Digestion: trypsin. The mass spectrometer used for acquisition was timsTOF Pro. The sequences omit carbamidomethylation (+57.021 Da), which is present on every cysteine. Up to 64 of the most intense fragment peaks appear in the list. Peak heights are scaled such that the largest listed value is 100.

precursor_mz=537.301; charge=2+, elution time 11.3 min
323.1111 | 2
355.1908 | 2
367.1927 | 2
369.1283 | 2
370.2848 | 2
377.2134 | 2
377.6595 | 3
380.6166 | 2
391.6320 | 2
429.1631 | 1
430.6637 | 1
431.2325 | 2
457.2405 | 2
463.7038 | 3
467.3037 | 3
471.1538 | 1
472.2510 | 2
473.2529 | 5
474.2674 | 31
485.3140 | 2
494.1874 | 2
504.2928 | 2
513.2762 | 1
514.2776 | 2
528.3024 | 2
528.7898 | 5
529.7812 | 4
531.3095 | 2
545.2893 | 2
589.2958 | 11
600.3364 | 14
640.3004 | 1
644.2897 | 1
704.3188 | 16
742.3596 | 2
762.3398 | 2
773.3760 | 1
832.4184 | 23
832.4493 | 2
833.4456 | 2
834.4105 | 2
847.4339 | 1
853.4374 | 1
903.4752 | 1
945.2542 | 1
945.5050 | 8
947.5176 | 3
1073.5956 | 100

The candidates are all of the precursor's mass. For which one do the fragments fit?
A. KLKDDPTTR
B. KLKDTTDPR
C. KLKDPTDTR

Pick A, KLKDDPTTR.

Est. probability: 0.99
Marked peaks: b_3 (370.2848) | y_3 (377.2134) | DDPT internal (429.1631) | y_4-NH3 (457.2405) | b_4-H2O (467.3037) | y_8++ (473.2529) | y_4 (474.2674) | b_4 (485.3140) | precursor-H2O++ (528.3024) | precursor-NH3++ (528.7898) | y_5 (589.2958) | b_5 (600.3364) | y_6 (704.3188) | y_7 (832.4184) | y_8 (945.5050) | precursor (1073.5956)